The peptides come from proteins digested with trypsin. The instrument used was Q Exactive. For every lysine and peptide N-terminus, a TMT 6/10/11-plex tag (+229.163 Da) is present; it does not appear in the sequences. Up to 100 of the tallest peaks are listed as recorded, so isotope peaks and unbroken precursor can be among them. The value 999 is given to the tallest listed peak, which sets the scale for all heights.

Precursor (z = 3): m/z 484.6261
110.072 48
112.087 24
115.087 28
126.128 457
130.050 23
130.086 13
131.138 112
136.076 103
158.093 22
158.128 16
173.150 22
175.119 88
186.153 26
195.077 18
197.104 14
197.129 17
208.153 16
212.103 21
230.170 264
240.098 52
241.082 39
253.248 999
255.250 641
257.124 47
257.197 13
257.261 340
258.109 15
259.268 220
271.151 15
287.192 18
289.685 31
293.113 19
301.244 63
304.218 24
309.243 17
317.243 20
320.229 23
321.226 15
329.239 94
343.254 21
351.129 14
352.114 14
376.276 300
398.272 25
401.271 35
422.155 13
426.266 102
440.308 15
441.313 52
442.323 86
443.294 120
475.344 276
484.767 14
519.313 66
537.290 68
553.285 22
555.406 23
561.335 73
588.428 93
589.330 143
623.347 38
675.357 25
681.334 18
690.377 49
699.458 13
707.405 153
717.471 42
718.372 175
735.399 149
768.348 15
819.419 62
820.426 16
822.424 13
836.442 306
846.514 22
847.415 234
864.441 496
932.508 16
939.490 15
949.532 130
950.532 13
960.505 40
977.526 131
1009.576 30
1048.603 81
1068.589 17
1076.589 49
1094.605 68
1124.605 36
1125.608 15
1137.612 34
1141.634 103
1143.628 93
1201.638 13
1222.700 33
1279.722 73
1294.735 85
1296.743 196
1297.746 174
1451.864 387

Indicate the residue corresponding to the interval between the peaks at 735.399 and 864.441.
That is a gap of 129.042, so it matches glutamate (E) (residue mass 129.043).

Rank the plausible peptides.
GRYEEIVK - near certain

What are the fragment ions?
m/z 112.087: imm(R-NH3)
m/z 126.128: reporter ion
m/z 131.138: reporter ion
m/z 136.076: imm(Y)
m/z 230.170: intact tag
m/z 287.192: b_1
m/z 376.276: y_1
m/z 422.155: int. YEE
m/z 426.266: b_2-NH3
m/z 443.294: b_2
m/z 475.344: y_2
m/z 588.428: y_3
m/z 589.330: b_3-NH3
m/z 699.458: y_4-H2O
m/z 707.405: a_4
m/z 717.471: y_4
m/z 718.372: b_4-NH3
m/z 735.399: b_4
m/z 836.442: a_5
m/z 846.514: y_5
m/z 847.415: b_5-NH3
m/z 864.441: b_5
m/z 949.532: a_6
m/z 950.532: a_6 isotope
m/z 960.505: b_6-NH3
m/z 977.526: b_6
m/z 1009.576: y_6
m/z 1048.603: a_7
m/z 1076.589: b_7
m/z 1451.864: p

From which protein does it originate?
Elongation factor 1-alpha (Q41011, Pisum sativum), residues 165 to 172 (shared; other genes: 1).

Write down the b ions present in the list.
b1, b2, b4, b5, b6 and b7.

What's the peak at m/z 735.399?
The m/z 735.399 peak is b_4, meaning the first 4 residues (GRYE), charge 1+.

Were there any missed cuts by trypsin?
Missed after R2; count 1.